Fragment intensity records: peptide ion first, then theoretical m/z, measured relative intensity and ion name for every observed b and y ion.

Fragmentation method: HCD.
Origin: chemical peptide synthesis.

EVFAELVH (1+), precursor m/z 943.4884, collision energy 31
156.077 100 y1
229.118 22 b2
255.145 62 y2
368.229 39 y3
376.187 31 b3
447.224 38 b4
497.272 18 y4
568.309 9 y5
576.266 91 b5
689.350 76 b6
715.377 16 y6
788.419 15 b7

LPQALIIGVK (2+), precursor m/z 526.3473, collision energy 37
147.113 33 y1
211.144 15 b2
246.181 8 y2
303.203 39 y3
339.203 3 b3
410.240 26 b4
416.287 46 y4
469.805 99 y9 2+
523.324 22 b5
529.371 18 y5
636.408 9 b6
642.455 24 y6
713.492 100 y7
841.551 58 y8
938.603 15 y9

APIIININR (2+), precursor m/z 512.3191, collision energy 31
169.097 52 b2
175.119 6 y1
282.181 35 b3
289.162 4 y2
395.265 13 b4
402.246 6 y3
476.801 28 y8 2+
508.349 3 b5
516.289 37 y4
629.373 96 y5
742.457 100 y6
855.541 53 y7
952.594 7 y8

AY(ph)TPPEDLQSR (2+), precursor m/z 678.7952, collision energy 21
175.119 2 y1
262.151 4 y2
315.074 34 b2
390.210 4 y3
416.122 87 b3
422.712 1 y7 2+
471.238 100 y8 2+
503.294 6 y4
513.174 1 b4
521.762 36 y9 2+
618.321 5 y5
739.270 2 b6
747.363 2 y6
844.416 20 y7
854.297 2 b7
941.469 98 y8
967.381 3 b8
1042.516 23 y9
1095.439 3 b9

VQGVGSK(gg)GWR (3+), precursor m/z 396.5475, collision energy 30
175.119 25 y1
228.134 21 b2
285.156 14 b3
330.682 8 y4 2+
361.198 12 y2
374.198 31 y5 2+
384.224 2 b4
402.709 19 y6 2+
418.220 100 y3
452.243 15 y7 2+
480.754 5 y8 2+
507.262 13 b9 2+
660.358 16 y4
747.390 29 y5
804.411 68 y6
903.480 6 y7
960.501 3 y8

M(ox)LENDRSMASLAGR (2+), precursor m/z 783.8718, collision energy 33
175.119 27 y1
232.140 11 y2
261.127 6 b2
303.178 7 y3
390.169 4 b3
416.262 5 y4
474.756 100 y9 2+
503.294 10 y5
532.269 4 y10 2+
574.331 6 y6
576.245 4 b10 2+
589.291 40 y11 2+
653.812 5 y12 2+
705.371 10 y7
710.354 21 y13 2+
792.403 28 y8
948.504 2 y9
1151.482 5 b10
1264.566 4 b11
1392.625 5 b13

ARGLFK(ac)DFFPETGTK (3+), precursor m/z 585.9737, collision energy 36
147.113 6 y1
228.146 3 b2
248.160 4 y2
268.140 2 y5 2+
285.167 1 b3
305.182 9 y3
316.666 16 y6 2+
358.216 5 b6 2+
390.200 2 y7 2+
398.251 9 b4
406.230 33 y4
415.730 7 b7 2+
535.272 9 y5
545.319 21 b5
632.325 100 y6
715.425 11 b6
779.393 22 y7
830.452 87 b7
926.462 5 y8
977.520 20 b8
1041.489 6 y9
1124.589 3 b9

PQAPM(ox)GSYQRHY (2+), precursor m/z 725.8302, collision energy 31
182.081 4 y1
226.119 100 b2
297.156 91 b3
319.140 9 y2
394.208 4 b4
475.241 5 y3
529.230 4 y8 2+
566.764 4 b10 2+
577.756 45 y9 2+
598.265 2 b6
603.300 11 y4
613.275 38 y10 2+
635.293 14 b11 2+
677.304 7 y11 2+
766.363 7 y5
853.395 4 y6
910.417 16 y7
1057.452 7 y8
1132.520 4 b10
1154.505 66 y9
1225.542 27 y10
1353.600 4 y11

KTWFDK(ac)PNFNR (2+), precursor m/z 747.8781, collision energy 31
175.119 10 y1
230.150 13 b2
289.162 5 y2
416.229 7 b3
436.230 5 y3
563.298 8 b4
633.307 8 y9 2+
647.326 96 y5
678.325 18 b5
817.432 100 y6
848.430 13 b6
932.458 72 y7
1059.526 2 b8
1079.527 87 y8
1265.606 92 y9
1366.654 76 y10

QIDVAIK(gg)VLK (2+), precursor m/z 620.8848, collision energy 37
147.113 33 y1
242.150 12 b2
260.197 28 y2
357.177 9 b3
359.265 30 y3
456.245 2 b4
601.403 69 y4
714.487 50 y5
785.524 100 y6
884.593 24 y7
999.620 65 y8
1112.704 5 y9